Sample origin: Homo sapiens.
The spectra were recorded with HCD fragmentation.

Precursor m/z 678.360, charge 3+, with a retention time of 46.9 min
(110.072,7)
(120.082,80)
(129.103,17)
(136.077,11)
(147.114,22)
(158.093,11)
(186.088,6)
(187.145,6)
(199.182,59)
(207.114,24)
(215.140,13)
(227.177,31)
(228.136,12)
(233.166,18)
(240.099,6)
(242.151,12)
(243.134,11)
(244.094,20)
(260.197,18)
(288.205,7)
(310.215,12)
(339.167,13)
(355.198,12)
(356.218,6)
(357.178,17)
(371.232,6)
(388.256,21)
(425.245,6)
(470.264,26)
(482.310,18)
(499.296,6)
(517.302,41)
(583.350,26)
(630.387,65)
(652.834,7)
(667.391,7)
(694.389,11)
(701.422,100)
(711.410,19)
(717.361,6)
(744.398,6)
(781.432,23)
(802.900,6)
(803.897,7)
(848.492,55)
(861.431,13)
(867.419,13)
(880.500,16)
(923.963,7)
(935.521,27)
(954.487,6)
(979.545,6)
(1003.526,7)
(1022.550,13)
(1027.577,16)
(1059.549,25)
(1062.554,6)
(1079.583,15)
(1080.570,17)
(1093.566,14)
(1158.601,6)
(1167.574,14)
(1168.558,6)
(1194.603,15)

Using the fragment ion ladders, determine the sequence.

From precursor m/z 678.360 and charge 3+, the neutral mass comes to 2032.058 Da.

y ions: C-terminus first, starting mass water plus a proton (19.018):
y1 147.114: +128.096 = K
y2 260.197: +113.083 = L/I
y3 388.256: +128.059 = Q
y4 517.302: +129.046 = E
y5 630.387: +113.085 = L/I
y6 701.422: +71.035 = A
y7 848.492: +147.070 = F
y8 935.521: +87.029 = S
y9 1022.550: +87.029 = S
y10 1079.583: +57.033 = G
y11 1194.603: +115.020 = D
The last y ion falls 838.46 short of MH+, which corresponds to a gap, not read here

b series | from N-terminus | start H+ (1.007):
b2 227.177: +226.170 = a gap consistent with L/I + L/I
b3 356.218: +129.041 = E
b4 470.264: +114.046 = N
b5 583.350: +113.086 = L/I
b6 711.410: +128.060 = Q
b8 954.487: +243.077 = possibly D + Q, or E + N (order not shown)

Between the cleavages of b 711.410 and y 1194.603, by the precursor mass: 128.06 = Q

Putting the steps together: (226.170 Da)ENLQQDGSSFALEQLK. This is not a full sequence. Mass does not tell L from I, so L stands for either.

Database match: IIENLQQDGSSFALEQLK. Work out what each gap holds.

II weighs 226.168, for the gap of 226.170.
The peptide's calculated mass is 2032.048 Da.

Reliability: very high
Identified fragments:
120.082,imm F
129.103,y1-H2O
147.114,y1
199.182,a2
215.140,int(IE-CO)
227.177,b2
228.136,int(NL)
242.151,int(LQ)
243.134,int(IE)
244.094,int(EN)
260.197,y2
339.167,int(IEN-H2O)
356.218,b3
357.178,int(IEN)
371.232,y3-NH3
388.256,y3
470.264,b4
499.296,y4-H2O
517.302,y4
583.350,b5
630.387,y5
652.834,y12-H2O^2
694.389,b6-NH3
701.422,y6
711.410,b6
717.361,y13-NH3^2
848.492,y7
935.521,y8
954.487,b8
1022.550,y9
1062.554,y10-NH3
1079.583,y10
1167.574,b11-H2O
1168.558,b11-NH3
1194.603,y11